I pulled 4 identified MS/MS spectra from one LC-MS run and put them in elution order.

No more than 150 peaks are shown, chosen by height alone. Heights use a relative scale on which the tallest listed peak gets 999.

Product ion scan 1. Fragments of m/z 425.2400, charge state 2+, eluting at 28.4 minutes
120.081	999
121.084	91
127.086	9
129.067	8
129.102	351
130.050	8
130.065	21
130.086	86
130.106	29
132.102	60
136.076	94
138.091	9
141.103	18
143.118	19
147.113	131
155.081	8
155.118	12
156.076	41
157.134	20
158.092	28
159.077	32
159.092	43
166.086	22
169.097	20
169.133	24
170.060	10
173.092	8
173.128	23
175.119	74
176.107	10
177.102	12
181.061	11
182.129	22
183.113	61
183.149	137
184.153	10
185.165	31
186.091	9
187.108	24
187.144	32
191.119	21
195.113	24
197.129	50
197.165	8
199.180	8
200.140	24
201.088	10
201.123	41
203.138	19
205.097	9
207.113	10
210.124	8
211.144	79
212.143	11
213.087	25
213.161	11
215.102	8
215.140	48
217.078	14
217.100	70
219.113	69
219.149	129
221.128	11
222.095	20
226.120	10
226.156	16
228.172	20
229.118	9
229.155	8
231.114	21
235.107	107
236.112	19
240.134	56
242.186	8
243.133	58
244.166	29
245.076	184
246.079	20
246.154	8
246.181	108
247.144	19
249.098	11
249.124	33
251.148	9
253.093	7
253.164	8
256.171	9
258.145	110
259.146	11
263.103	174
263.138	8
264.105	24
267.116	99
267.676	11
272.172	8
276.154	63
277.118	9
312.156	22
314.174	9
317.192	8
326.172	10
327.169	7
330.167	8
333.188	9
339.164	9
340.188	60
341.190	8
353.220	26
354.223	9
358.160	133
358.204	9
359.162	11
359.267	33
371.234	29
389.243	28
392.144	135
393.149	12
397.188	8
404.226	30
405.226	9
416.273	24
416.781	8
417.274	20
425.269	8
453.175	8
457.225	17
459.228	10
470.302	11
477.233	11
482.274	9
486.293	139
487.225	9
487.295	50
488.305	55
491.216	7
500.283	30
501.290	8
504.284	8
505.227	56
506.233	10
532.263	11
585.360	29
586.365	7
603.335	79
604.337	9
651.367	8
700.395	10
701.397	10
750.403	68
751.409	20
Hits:
  VFDELVK, 0.90
PTMs: none | Elemental formula: C40H64N8O12 | Bonds covered: 6 of 6 | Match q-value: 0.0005 | Order taken from the database: none
What each peak is:
147.113,y1
246.181,y2
359.267,y3
488.305,y4
603.335,y5
750.403,y6
247.144,b2
491.216,b4
129.102,y1-H2O
130.086,y1-NH3
228.172,y2-H2O
229.155,y2-NH3
470.302,y4-H2O
219.149,a2
358.160,internal DEL
392.144,internal FDE
505.227,internal FDEL
120.081,immonium F
121.084,immonium F isotope
359.162,internal DEL isotope
393.149,internal FDE isotope
506.233,internal FDEL isotope
604.337,y5 isotope
751.409,y6 isotope

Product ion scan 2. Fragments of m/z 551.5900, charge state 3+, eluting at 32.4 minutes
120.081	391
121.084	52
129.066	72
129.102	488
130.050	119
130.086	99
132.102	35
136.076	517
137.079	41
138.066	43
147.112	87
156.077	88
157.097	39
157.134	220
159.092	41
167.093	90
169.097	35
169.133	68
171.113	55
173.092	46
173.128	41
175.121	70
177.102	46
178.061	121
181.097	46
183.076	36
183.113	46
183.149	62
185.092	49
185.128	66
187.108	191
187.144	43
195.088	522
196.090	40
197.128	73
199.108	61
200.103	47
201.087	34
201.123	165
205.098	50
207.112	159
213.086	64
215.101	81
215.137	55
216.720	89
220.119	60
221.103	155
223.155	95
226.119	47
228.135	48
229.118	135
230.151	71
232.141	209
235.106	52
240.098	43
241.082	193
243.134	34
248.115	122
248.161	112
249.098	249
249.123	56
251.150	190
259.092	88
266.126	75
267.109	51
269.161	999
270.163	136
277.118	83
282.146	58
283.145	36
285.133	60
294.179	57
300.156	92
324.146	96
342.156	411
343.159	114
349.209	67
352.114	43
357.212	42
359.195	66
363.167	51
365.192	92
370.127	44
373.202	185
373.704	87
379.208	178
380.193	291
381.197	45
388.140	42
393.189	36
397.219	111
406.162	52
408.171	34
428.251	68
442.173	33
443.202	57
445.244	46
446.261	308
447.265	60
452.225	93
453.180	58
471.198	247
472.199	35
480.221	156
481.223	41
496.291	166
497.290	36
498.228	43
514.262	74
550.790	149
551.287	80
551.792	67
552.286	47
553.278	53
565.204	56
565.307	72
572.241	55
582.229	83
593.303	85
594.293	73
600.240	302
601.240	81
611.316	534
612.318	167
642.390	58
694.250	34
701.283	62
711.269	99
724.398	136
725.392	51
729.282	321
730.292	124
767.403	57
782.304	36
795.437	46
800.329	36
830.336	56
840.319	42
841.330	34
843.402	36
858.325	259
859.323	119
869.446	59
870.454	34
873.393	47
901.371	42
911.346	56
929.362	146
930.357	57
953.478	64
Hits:
  GHFEEEEAIDVQHL, 0.99
PTMs: none | Elemental formula: C72H105N19O26 | Bonds covered: 12 of 13 | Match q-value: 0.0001 | Order taken from the database: G1-H2
What each peak is:
132.102,y1
269.161,y2
397.219,y3
496.291,y4
611.316,y5
724.398,y6
795.437,y7
195.088,b2
342.156,b3
471.198,b4
600.240,b5
729.282,b6
858.325,b7
929.362,b8
251.150,y2-H2O
379.208,y3-H2O
380.193,y3-NH3
593.303,y5-H2O
594.293,y5-NH3
324.146,b3-H2O
582.229,b5-H2O
711.269,b6-H2O
840.319,b7-H2O
911.346,b8-H2O
167.093,a2
443.202,a4
830.336,a7
901.371,a8
157.134,internal AI-CO
173.092,internal EA-CO
183.076,internal EA-H2O
185.128,internal AI
187.108,internal DV-CO
201.087,internal EA
201.123,internal ID-CO
215.101,internal DV
228.135,internal VQ
229.118,internal ID
241.082,internal EE-H2O
249.123,internal FE-CO
259.092,internal EE
266.126,internal QH
277.118,internal FE
285.133,internal HF
300.156,internal AID
343.159,internal DVQ
365.192,internal VQH
406.162,internal FEE
480.221,internal DVQH
120.081,immonium F
121.084,immonium F isotope
196.090,b2 isotope
270.163,y2 isotope
381.197,y3-NH3 isotope
472.199,b4 isotope
481.223,internal DVQH isotope
497.290,y4 isotope
601.240,b5 isotope
612.318,y5 isotope
730.292,b6 isotope
859.323,b7 isotope

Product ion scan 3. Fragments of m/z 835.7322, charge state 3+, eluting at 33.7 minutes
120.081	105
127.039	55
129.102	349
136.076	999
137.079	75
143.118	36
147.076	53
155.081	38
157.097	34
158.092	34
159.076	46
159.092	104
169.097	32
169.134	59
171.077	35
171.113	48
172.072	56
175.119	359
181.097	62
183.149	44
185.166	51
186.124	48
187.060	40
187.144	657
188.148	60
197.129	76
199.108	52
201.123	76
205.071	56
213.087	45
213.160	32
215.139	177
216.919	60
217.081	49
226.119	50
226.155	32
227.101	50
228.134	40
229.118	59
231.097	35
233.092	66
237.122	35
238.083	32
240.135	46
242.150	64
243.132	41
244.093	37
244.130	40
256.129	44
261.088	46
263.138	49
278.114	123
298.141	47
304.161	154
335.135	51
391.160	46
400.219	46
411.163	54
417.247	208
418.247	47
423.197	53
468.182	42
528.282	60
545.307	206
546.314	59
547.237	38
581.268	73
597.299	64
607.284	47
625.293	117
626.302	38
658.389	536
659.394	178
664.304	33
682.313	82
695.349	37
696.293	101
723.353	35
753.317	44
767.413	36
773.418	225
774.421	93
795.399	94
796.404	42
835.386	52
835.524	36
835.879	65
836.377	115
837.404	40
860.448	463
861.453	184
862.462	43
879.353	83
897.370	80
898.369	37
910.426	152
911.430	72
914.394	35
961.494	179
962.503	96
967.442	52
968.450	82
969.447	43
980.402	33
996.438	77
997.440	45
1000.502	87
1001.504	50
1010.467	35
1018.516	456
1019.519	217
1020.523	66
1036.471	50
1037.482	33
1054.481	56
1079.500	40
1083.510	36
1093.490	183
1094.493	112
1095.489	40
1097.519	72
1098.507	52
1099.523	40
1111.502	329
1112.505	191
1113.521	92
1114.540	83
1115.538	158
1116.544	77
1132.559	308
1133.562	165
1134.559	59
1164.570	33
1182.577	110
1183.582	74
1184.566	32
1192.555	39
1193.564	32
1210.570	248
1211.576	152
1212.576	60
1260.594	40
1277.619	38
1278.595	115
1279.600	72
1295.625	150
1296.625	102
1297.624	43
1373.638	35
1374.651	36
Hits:
  TISGEHGLDGSGVYNGTSDLQLER, 0.99
PTMs: none | Elemental formula: C104H165N31O41 | Bonds covered: 19 of 23 | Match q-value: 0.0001 | Order taken from the database: T1-I2, S3-H6
What each peak is:
175.119,y1
304.161,y2
417.247,y3
545.307,y4
658.389,y5
773.418,y6
860.448,y7
961.494,y8
1018.516,y9
1132.559,y10
1295.625,y11
215.139,b2
625.293,b6
682.313,b7
795.399,b8
910.426,b9
967.442,b10
1054.481,b11
1111.502,b12
1210.570,b13
1373.638,b14
158.092,y1-NH3
400.219,y3-NH3
528.282,y4-NH3
1000.502,y9-H2O
1114.540,y10-H2O
1115.538,y10-NH3
1277.619,y11-H2O
1278.595,y11-NH3
197.129,b2-H2O
607.284,b6-H2O
664.304,b7-H2O
1036.471,b11-H2O
1093.490,b12-H2O
1192.555,b13-H2O
187.144,a2
597.299,a6
1083.510,a12
1182.577,a13
129.102,internal GV-CO
143.118,internal GL-CO
157.097,internal GV
159.076,internal GT
171.113,internal GL
172.072,internal NG
201.123,internal IS
226.119,internal SGV-H2O
229.118,internal LD
242.150,internal LQ
244.130,internal SGV
263.138,internal VY
278.114,internal YN
335.135,internal YNG
411.163,internal SGEH
423.197,internal HGLD
136.076,immonium Y
137.079,immonium Y isotope
188.148,a2 isotope
418.247,y3 isotope
546.314,y4 isotope
626.302,b6 isotope
659.394,y5 isotope
774.421,y6 isotope
796.404,b8 isotope
861.453,y7 isotope
862.462,y7 2nd isotope
911.430,b9 isotope
962.503,y8 isotope
1001.504,y9-H2O isotope
1019.519,y9 isotope
1020.523,y9 2nd isotope
1037.482,b11-H2O isotope
1094.493,b12-H2O isotope
1095.489,b12-H2O 2nd isotope
1112.505,b12 isotope
1116.544,y10-NH3 isotope
1133.562,y10 isotope
1134.559,y10 2nd isotope
1183.582,a13 isotope
1193.564,b13-H2O isotope
1211.576,b13 isotope
1212.576,b13 2nd isotope
1279.600,y11-NH3 isotope
1296.625,y11 isotope
1297.624,y11 2nd isotope
1374.651,b14 isotope

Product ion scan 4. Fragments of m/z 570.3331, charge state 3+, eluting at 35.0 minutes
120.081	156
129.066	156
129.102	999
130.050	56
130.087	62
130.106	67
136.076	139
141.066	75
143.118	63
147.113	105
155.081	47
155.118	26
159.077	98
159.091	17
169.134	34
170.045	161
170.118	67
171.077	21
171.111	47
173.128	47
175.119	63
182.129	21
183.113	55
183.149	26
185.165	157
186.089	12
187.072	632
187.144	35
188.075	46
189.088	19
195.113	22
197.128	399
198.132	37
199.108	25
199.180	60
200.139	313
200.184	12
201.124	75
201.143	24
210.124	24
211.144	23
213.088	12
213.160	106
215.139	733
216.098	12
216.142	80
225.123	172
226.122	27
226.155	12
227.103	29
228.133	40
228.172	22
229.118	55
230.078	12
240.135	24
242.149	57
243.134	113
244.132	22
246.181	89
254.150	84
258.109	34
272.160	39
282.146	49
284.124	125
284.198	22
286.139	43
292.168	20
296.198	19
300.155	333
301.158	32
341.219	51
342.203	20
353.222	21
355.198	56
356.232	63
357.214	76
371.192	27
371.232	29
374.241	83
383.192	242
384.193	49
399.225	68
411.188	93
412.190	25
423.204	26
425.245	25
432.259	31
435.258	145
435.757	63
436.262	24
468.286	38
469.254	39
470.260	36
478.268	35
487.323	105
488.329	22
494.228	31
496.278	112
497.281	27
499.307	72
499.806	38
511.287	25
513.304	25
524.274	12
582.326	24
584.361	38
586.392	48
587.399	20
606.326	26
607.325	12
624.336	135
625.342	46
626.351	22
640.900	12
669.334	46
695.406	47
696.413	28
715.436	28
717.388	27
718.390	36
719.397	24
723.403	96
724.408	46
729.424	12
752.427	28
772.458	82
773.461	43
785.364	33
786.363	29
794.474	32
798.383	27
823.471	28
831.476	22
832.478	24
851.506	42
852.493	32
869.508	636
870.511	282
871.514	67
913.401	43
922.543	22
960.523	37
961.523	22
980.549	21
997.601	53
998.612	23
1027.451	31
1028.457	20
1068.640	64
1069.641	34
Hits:
  EIGELVAKPGEVIQVK, 0.99
PTMs: none | Elemental formula: C77H133N19O24 | Bonds covered: 14 of 15 | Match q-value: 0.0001 | Order taken from the database: E1-I2
What each peak is:
147.113,y1
246.181,y2
374.241,y3
487.323,y4
586.392,y5
715.436,y6
772.458,y7
869.508,y8
435.258,y8^2
997.601,y9
499.307,y9^2
1068.640,y10
584.361,y11^2
640.900,y12^2
243.134,b2
300.155,b3
129.102,y1-H2O
130.087,y1-NH3
228.172,y2-H2O
356.232,y3-H2O
357.214,y3-NH3
851.506,y8-H2O
225.123,b2-H2O
282.146,b3-H2O
411.188,b4-H2O
524.274,b5-H2O
723.403,b14-H2O^2
215.139,a2
272.160,a3
284.124,internal PGE
284.198,internal LVA
286.139,internal GEV
341.219,internal VIQ
342.203,internal ELV
383.192,internal PGEV
399.225,internal GELV
470.260,internal EVIQ
496.278,internal PGEVI
624.336,internal PGEVIQ
130.106,y1-H2O isotope
216.142,a2 isotope
301.158,b3 isotope
384.193,internal PGEV isotope
412.190,b4-H2O isotope
435.757,y8^2 isotope
436.262,y8^2 2nd isotope
488.329,y4 isotope
497.281,internal PGEVI isotope
499.806,y9^2 isotope
587.399,y5 isotope
625.342,internal PGEVIQ isotope
626.351,internal PGEVIQ 2nd isotope
773.461,y7 isotope
870.511,y8 isotope
871.514,y8 2nd isotope
998.612,y9 isotope
1069.641,y10 isotope

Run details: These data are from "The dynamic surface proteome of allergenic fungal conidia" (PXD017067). Conditions of this sample: organism: Alternaria alternata; material: resting conidia. The peptides result from digestion with trypsin. Data acquired on Q Exactive.